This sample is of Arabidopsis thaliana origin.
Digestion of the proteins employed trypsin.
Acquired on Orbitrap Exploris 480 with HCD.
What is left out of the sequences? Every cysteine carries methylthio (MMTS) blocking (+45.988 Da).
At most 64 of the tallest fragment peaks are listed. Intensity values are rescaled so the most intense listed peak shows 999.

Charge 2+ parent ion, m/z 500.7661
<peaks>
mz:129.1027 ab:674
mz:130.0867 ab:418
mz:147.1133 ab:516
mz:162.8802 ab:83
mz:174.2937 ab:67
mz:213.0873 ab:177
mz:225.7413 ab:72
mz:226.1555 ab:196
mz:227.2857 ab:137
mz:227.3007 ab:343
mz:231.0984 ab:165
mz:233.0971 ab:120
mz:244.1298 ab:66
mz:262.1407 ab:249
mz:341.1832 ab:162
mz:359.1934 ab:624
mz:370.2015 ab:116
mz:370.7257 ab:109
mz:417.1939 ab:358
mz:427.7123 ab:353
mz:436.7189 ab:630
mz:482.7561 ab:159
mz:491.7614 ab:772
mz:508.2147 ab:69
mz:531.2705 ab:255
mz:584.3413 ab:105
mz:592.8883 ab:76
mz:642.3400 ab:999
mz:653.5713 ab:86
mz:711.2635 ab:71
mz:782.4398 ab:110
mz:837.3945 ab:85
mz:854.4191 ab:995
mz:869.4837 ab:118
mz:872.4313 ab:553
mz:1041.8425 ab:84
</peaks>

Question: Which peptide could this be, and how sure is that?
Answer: MERPKPDK
Posterior probability: 99%

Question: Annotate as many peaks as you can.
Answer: 129.1027 -> y_1-H2O | 130.0867 -> y_1-NH3 | 147.1133 -> y_1 | 213.0873 -> PD internal | 226.1555 -> PK internal | 233.0971 -> a_2 | 244.1298 -> y_2-H2O | 262.1407 -> y_2 | 341.1832 -> y_3-H2O | 359.1934 -> y_3 | 370.2015 -> b_6^2 | 370.7257 -> y_6^2 | 417.1939 -> b_3 | 427.7123 -> b_7^2 | 491.7614 -> prec-H2O^2 | 584.3413 -> y_5 | 642.3400 -> b_5 | 837.3945 -> b_7-NH3 | 854.4191 -> b_7 | 869.4837 -> y_7

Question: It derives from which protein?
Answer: DEAD-box ATP-dependent RNA helicase 28 (RH28, Q9ZRZ8), residues 725 to 732; number of other genes with the same peptide: 3.

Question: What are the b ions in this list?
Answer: b3, b5, b6 and b7.